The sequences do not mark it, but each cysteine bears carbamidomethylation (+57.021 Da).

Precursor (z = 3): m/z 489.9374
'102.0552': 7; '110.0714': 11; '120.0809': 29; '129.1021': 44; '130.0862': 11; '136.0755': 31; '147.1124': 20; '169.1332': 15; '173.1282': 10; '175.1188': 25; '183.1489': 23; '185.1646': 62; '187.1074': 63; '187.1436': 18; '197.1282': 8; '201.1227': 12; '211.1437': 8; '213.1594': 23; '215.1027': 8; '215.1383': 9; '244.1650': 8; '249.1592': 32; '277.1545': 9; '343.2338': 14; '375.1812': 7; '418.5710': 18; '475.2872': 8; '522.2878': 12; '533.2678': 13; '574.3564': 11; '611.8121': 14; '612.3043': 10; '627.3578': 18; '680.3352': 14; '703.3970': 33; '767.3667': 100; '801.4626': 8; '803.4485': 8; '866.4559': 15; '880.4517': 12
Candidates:
#1 DVPLNQGCLKPVK | 99%
Mods: only the fixed ones; Elemental formula: C64H110N18O19S; Calculated monoisotopic mass: 1466.7915 Da; Error: -0.8 ppm; Bond coverage: 6 of 12; Measured neutral mass: 1466.790 Da; Stretches of unproven order: D1-V2, P3-L4, N5-Q6, G7-K10
Peaks accounted for:
'102.0552': 7 unknown; '110.0714': 11 unknown; '120.0809': 29 unknown; '129.1021': 44 y1-H2O; '130.0862': 11 y1-NH3; '136.0755': 31 unknown; '147.1124': 20 y1; '169.1332': 15 unknown; '173.1282': 10 unknown; '175.1188': 25 unknown; '183.1489': 23 unknown; '185.1646': 62 unknown; '187.1074': 63 a2; '187.1436': 18 unknown; '197.1282': 8 unknown; '201.1227': 12 unknown; '211.1437': 8 unknown; '213.1594': 23 unknown; '215.1027': 8 b2; '215.1383': 9 unknown; '244.1650': 8 unknown; '249.1592': 32 unknown; '277.1545': 9 unknown; '343.2338': 14 y3; '375.1812': 7 unknown; '418.5710': 18 y11+++; '475.2872': 8 unknown; '522.2878': 12 y9++; '533.2678': 13 unknown; '574.3564': 11 unknown; '611.8121': 14 b11++; '612.3043': 10 unknown; '627.3578': 18 y11++; '680.3352': 14 unknown; '703.3970': 33 unknown; '767.3667': 100 unknown; '801.4626': 8 y7; '803.4485': 8 unknown; '866.4559': 15 unknown; '880.4517': 12 unknown
Another precursor seems to contribute: VLSFTQER, charge 2, m/z 490.26; its peaks: 175.1188: y1, 213.1594: b2, 533.2678: y4, 680.3352: y5, 767.3667: y6, 880.4517: y7

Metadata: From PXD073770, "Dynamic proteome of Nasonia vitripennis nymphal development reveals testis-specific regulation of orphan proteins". Biological source: Nasonia vitripennis. Enzyme: trypsin. MS instrument: Q Exactive HF.